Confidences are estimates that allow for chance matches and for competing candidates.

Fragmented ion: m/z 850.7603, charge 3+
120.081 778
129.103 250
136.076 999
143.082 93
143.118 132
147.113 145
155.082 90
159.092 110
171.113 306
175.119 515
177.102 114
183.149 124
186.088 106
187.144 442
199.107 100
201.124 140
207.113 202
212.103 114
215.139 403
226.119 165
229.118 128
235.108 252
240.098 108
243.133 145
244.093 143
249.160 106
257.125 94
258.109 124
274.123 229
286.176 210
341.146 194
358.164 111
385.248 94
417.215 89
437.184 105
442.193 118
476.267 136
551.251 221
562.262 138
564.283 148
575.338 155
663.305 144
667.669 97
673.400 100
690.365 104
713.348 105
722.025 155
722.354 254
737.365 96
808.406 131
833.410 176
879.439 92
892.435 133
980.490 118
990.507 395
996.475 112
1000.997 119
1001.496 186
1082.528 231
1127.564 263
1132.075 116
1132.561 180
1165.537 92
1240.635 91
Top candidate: TLAVITKLDLMDAGTDAMDVLMGR
Estimated confidence: 90%
Theoretical neutral mass: 2549.2903 Da
Explained intensity: 19%
Bonds covered: 9 of 23
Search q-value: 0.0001
Neutral mass: 2549.259 Da
Peaks accounted for: {"y1": 175.12, "y4": 476.27, "y5": 575.34, "y6": 690.37, "y8": 892.44, "y11": 1165.54, "b2": 215.14, "b3": 286.18, "b4": 385.25, "a2": 187.14}

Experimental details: The sample under study is from Felis catus. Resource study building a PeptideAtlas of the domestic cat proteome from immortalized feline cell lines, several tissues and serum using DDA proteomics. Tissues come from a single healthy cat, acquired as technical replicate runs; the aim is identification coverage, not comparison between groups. Proteins were cut into peptides with trypsin. Data were collected with HCD fragmentation on Q Exactive HF.